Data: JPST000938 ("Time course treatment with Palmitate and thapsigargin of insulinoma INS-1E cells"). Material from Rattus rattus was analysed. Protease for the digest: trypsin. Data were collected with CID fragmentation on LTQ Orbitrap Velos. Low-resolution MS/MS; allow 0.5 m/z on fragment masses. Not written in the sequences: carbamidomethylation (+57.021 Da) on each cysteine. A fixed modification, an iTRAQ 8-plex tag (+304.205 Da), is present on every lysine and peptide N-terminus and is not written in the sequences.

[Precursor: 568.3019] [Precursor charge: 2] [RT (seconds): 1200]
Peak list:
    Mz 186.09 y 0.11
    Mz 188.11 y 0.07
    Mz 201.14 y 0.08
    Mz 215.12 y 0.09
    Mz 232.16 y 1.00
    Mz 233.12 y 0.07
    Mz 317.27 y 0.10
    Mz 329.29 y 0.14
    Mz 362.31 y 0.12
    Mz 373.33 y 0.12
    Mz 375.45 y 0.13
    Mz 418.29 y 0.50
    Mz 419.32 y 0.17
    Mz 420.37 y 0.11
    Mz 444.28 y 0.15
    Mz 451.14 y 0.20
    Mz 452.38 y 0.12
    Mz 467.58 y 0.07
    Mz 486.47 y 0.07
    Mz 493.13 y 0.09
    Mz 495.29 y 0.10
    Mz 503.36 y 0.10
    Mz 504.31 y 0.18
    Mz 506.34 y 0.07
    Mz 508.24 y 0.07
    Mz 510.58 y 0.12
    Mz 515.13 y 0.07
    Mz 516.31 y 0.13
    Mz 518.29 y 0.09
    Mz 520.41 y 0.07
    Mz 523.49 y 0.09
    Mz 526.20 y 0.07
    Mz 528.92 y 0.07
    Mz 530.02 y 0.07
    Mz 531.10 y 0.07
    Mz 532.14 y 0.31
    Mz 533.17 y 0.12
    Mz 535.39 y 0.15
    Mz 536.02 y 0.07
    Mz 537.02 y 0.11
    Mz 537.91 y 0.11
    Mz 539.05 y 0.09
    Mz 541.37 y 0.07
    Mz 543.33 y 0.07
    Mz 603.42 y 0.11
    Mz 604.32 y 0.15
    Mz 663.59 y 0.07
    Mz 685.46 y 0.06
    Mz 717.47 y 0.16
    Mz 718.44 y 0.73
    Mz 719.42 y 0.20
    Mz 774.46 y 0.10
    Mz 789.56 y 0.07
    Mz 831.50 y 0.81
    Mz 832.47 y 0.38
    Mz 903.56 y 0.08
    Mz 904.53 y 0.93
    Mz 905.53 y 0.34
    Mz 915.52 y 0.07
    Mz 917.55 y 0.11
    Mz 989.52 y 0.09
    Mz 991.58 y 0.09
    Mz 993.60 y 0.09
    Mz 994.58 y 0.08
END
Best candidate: GGIADADGR [99%]
Formula: C39[13C]7H78N15[15N]O17
Mass error: -3.8 ppm
Matched intensity: 44%
Cleavages seen: 7 of 8
From protein: Multiple PDZ domain protein (Mpdz, O55164)
Residues: 1741-1749
Order not fixed by the main ion series: G8-R9
Fragment assignments:
232.16 → y2
362.31 → b1
418.29 → y4
419.32 → b2
504.31 → a3
603.42 → b4
604.32 → y6
717.47 → y7
718.44 → b5
719.42 → b5 13C
774.46 → y8
789.56 → b6
904.53 → b7
905.53 → b7 13C